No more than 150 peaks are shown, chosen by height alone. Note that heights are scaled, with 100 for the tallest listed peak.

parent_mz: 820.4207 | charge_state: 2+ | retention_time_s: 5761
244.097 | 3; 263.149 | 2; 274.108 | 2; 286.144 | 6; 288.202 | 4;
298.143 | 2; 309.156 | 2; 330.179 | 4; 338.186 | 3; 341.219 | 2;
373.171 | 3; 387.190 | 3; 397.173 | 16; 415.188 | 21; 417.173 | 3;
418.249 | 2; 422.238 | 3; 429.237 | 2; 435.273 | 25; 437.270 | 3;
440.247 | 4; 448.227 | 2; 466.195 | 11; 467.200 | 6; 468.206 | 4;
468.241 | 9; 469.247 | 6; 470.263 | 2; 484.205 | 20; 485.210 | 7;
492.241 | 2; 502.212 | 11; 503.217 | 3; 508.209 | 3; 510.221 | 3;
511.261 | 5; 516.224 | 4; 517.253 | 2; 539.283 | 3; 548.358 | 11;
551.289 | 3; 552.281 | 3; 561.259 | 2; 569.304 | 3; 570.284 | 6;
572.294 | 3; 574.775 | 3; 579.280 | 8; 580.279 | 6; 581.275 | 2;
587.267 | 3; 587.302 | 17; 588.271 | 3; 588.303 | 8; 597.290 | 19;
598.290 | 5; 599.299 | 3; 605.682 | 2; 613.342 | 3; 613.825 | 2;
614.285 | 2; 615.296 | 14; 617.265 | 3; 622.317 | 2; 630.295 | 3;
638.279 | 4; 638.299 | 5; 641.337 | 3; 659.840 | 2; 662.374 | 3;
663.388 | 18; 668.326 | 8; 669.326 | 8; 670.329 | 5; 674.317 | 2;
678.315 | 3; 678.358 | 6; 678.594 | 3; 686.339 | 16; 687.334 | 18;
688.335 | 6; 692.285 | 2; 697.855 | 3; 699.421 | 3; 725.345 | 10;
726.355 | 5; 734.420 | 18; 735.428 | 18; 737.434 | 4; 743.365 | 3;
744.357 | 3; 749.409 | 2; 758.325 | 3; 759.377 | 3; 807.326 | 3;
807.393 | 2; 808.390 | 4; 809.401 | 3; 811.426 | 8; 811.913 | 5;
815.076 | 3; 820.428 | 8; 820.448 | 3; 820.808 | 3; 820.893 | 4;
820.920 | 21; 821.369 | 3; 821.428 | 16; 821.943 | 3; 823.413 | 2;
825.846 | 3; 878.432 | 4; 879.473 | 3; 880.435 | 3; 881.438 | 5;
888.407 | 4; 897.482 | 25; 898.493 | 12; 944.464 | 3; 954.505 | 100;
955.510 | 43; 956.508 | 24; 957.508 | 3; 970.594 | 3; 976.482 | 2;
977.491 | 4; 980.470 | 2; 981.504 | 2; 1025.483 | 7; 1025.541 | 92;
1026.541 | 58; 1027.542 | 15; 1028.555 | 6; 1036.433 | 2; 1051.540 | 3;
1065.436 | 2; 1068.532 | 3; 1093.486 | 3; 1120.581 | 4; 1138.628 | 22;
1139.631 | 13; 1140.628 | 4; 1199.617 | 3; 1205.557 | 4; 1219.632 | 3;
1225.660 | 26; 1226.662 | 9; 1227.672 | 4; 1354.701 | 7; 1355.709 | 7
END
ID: EGVESLAGYADIFLR (near certain, 99%)
Modified residues: none; Error: +0.9 ppm; Cleavages seen: 11 of 14; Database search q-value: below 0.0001; Order not fixed by the main ion series: E1-V3, L14-R15
Identified fragments: b3 at 286.144, y2 at 288.202, int. GVES at 373.171, a4 at 387.190, b4-H2O at 397.173, b4 at 415.188, y3-NH3 at 418.249, int. VESL at 429.237, y3 at 435.273, y7-H2O++ at 440.247, b5-H2O at 484.205, b5-H2O 13C at 485.210, b5 at 502.212, b5 13C at 503.217, y4 at 548.358, a6 at 587.302, a6 13C at 588.303, b6-H2O at 597.290, b6-H2O 13C at 598.290, b6-H2O 13C2 at 599.299, y11++ at 613.342, b6 at 615.296, y5 at 663.388, b7-H2O at 668.326, b7 at 686.339, b8-H2O at 725.345, y6 at 734.420, b8 at 743.365, parent-H2O++ at 811.426, parent-NH3++ at 811.913, parent++ at 820.428, y7-H2O at 879.473, b9-H2O at 888.407, y7 at 897.482, y7 13C at 898.493, y8 at 954.505, y8 13C at 955.510, y8 13C2 at 956.508, y8 13C3 at 957.508, y9 at 1025.541, y9 13C at 1026.541, y9 13C2 at 1027.542, y10 at 1138.628, y10 13C at 1139.631, y10 13C2 at 1140.628, b12 at 1205.557, y11 at 1225.660, y11 13C at 1226.662, y11 13C2 at 1227.672, y12 at 1354.701, y12 13C at 1355.709

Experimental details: The sample originates from Homo sapiens. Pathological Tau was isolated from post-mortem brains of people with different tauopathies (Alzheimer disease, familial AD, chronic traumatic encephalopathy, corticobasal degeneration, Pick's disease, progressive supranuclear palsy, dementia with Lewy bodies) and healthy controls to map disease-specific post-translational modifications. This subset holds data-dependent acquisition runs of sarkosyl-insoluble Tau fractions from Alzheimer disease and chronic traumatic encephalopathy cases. Conditions of this sample: material: cerebral cortex; clinical group: chronic traumatic encephalopathy; extract: sarkosyl-insoluble fraction. The proteins were cleaved with trypsin. The instrument in this experiment was timsTOF Pro.